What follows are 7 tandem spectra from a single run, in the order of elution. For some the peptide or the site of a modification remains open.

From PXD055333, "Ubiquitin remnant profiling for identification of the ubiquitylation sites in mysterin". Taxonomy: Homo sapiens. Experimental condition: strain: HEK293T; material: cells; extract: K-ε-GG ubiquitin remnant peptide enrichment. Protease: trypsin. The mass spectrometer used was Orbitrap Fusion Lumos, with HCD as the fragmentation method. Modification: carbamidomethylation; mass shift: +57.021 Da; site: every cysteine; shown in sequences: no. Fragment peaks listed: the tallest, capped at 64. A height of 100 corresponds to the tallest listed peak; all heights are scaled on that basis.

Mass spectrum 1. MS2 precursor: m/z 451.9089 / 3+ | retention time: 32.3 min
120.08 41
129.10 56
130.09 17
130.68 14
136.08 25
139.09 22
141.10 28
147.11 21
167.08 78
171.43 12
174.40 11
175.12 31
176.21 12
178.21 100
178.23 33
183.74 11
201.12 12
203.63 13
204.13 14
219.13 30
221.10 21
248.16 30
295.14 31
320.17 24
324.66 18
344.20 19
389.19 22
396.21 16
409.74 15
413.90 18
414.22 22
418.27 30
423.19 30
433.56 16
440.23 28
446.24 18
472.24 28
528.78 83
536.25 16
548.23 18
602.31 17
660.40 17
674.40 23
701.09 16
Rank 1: unknown

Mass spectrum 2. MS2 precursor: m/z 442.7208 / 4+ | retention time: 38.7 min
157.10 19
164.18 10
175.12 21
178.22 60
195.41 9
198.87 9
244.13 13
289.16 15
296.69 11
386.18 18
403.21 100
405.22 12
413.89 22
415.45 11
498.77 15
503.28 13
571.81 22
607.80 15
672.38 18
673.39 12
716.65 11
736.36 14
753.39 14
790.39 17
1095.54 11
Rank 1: KDIESYK[GG]SGSGVNNR
Match probability: 0.90
Modified residues: a diglycine remnant of ubiquitin on K7
Chemical formula: C72H118N24O28
Monoisotopic mass: 1766.8547 Da
Ions assigned: 157.10 [int(GV)]; 175.12 [y1+]; 244.13 [b2+]; 289.16 [y2+]; 386.18 [y3-NH3+]; 403.21 [y3+]; 736.36 [b6+]; 790.39 [y8+]

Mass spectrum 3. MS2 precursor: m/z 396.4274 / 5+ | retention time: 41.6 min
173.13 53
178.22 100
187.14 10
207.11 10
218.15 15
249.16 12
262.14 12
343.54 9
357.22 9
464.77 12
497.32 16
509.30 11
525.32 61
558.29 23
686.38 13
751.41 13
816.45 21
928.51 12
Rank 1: VSIRPAPETVK[GG]KPQDAK
Match probability: 0.80
Not ruled out: VSIRPAPETVKK[GG]PQDAK - 0.10
Positional isomers that this scan does not fully resolve.
Ions assigned for the leading candidate: 218.15 [y2+]; 464.77 [y7++]; 558.29 [y5+]; 686.38 [y6+]; 928.51 [y7+]

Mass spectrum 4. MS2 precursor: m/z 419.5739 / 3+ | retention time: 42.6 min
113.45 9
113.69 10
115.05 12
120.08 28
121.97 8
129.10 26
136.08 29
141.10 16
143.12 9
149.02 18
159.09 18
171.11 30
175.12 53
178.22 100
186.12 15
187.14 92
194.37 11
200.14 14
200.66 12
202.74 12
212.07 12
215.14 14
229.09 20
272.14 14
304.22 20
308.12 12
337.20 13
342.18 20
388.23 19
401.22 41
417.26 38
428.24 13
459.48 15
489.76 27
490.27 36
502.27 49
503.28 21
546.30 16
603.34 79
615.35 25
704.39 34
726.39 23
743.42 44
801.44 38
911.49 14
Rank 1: TLGK[GG]QLNVNR
Match probability: 0.98
Modified residues: a diglycine remnant of ubiquitin on K4
Chemical formula: C52H93N19O17
Monoisotopic mass: 1255.6997 Da
Ions assigned: 175.12 [y1+]; 187.14 [a2+]; 215.14 [b2+]; 272.14 [y2-NH3+]; 388.23 [y3+]; 502.27 [y4+]; 615.35 [y5+]; 726.39 [y6-NH3+]; 743.42 [y6+]

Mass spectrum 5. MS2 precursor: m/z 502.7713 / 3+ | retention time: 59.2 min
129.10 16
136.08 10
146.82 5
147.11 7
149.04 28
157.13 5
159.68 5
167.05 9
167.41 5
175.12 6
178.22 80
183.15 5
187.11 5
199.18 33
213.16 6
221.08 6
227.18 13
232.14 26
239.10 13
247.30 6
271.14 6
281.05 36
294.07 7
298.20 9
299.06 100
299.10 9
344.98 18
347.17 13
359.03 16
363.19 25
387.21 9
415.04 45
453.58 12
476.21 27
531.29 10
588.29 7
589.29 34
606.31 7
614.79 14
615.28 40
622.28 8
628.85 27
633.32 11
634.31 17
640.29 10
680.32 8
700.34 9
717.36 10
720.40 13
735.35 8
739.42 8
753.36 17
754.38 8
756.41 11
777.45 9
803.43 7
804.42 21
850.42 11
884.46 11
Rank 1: no confident match

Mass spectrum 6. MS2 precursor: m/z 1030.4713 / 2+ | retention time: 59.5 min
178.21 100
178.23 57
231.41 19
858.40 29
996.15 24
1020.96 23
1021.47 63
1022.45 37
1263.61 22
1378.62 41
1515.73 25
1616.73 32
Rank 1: GTADVTHDLQEMK[GG]EESR
Match probability: 0.90
Modified residues: a diglycine remnant of ubiquitin on K13
Chemical formula: C82H134N26O34S
Monoisotopic mass: 2058.9276 Da
Ions assigned: 858.40 [y13++]; 1021.47 [p-H2O++]; 1022.45 [y7+]; 1263.61 [y9+]; 1378.62 [y10+]; 1616.73 [y12+]

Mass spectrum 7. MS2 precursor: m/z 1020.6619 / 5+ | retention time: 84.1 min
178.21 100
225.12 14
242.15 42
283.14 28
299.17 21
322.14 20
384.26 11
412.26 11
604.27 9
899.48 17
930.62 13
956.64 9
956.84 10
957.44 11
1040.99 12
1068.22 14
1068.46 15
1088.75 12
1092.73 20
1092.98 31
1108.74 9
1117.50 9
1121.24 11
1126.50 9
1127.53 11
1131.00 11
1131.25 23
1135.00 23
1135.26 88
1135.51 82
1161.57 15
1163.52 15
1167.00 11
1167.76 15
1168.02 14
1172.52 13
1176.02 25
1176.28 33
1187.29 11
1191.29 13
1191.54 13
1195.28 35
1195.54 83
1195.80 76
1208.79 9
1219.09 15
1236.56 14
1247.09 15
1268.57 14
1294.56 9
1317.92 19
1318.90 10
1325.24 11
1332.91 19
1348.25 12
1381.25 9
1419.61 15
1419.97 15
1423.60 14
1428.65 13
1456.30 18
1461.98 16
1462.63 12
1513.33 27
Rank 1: none found